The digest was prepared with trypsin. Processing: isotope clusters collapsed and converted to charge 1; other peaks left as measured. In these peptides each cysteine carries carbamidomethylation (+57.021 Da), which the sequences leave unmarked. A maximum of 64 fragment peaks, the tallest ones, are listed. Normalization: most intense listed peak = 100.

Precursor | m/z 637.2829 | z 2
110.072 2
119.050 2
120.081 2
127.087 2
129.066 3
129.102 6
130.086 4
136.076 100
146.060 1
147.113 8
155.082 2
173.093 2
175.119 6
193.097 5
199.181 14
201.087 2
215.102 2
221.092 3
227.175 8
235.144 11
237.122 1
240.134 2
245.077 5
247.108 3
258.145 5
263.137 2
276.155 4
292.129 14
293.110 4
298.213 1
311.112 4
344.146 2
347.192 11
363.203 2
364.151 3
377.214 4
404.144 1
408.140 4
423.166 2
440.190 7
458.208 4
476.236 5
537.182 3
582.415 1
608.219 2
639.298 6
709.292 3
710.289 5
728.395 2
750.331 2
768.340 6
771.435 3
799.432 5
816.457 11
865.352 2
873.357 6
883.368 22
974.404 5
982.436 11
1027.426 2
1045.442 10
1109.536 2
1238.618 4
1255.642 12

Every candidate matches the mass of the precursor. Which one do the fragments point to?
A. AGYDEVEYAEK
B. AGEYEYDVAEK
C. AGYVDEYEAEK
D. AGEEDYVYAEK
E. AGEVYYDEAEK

Best fit: C

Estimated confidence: very strong, 99%
Peaks accounted for:
129.066 b2
129.102 y1-H2O
130.086 y1-NH3
136.076 immonium Y
147.113 y1
173.093 EA-CO internal
193.097 GY-CO internal
201.087 EA internal
215.102 VD internal
221.092 GY internal
235.144 YV-CO internal
245.077 DE internal
258.145 y2-H2O
263.137 YV internal
276.155 y2
292.129 b3
344.146 VDE internal
347.192 y3
364.151 YEA internal
408.140 DEY internal
476.236 y4
537.182 DEYE internal
639.298 y5
750.331 y6-H2O
768.340 y6
865.352 y7-H2O
883.368 y7
982.436 y8